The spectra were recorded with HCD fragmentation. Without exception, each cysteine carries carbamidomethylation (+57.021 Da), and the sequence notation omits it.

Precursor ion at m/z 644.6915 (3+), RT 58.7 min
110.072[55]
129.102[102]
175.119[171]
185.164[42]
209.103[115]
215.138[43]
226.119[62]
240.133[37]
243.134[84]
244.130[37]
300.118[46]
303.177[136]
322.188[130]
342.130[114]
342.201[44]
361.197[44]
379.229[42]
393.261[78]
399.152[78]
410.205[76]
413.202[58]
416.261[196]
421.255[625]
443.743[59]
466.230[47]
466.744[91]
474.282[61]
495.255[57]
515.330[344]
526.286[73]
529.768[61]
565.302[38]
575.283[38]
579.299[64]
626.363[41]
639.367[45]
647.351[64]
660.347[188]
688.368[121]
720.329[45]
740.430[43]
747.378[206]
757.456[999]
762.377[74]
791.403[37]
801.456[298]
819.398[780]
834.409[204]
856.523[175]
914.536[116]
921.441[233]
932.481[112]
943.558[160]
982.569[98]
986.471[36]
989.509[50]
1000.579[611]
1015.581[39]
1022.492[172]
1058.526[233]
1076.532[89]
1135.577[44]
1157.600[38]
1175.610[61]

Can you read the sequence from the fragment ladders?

At charge 3+, a precursor m/z of 644.6915 gives a neutral mass of 1931.053 Da.

We read the y series from the C-terminus, starting from water plus a proton (19.018):
y1 175.119: +156.101 = R
y2 303.177: +128.058 = Q
y3 416.261: +113.084 = L/I
y4 515.330: +99.069 = V
y6 757.456: +242.126 = perhaps E + L/I, or K + N (order unknown)
y7 856.523: +99.067 = V
y8 943.558: +87.035 = S
y9 1000.579: +57.021 = G
MH+ minus the last y ion: 931.48 = residues not identified by this step

b series, reading in from the N-terminus, initial value a proton (1.007):
b2 209.103: +208.096 = perhaps A + H (order unknown)
b3 322.188: +113.085 = L/I
b4 421.255: +99.067 = V
b6 647.351: +226.096 = perhaps E + P (order unknown)
b7 762.377: +115.026 = D
b8 819.398: +57.021 = G
b9 932.481: +113.083 = L/I
b10 989.509: +57.028 = G
b11 1076.532: +87.023 = S
b12 1175.610: +99.078 = V

So far the sequence reads [208.096]LV[226.096]DGLGSV[242.126]VLQR, with masses in place of the unread parts. Mass does not tell L from I, so L stands for either.

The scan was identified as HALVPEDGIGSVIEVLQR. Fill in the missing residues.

Gap 208.096 -> HA (208.096)
Gap 226.096 -> PE (226.095)
Gap 242.126 -> IE (242.127)
The peptide's calculated mass is 1931.048 Da.

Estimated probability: 99%
Marked peaks:
- 110.072: Imm-H
- 175.119: y1+
- 209.103: b2+
- 215.138: internal-IE-CO
- 226.119: internal-GSV-H2O
- 243.134: internal-IE
- 244.130: internal-GSV
- 303.177: y2+
- 322.188: b3+
- 342.130: internal-PED
- 342.201: internal-VIE
- 379.229: y6++
- 393.261: a4+
- 399.152: internal-PEDG
- 410.205: b8++
- 416.261: y3+
- 421.255: b4+
- 466.744: b9++
- 495.255: b10++
- 515.330: y4+
- 529.768: b11-H2O++
- 579.299: b12-H2O++
- 626.363: y5-H2O+
- 647.351: b6+
- 740.430: y6-NH3+
- 757.456: y6+
- 762.377: b7+
- 791.403: a8+
- 819.398: b8+
- 856.523: y7+
- 932.481: b9+
- 943.558: y8+
- 982.569: y9-H2O+
- 989.509: b10+
- 1000.579: y9+
- 1058.526: b11-H2O+
- 1076.532: b11+
- 1157.600: b12-H2O+
- 1175.610: b12+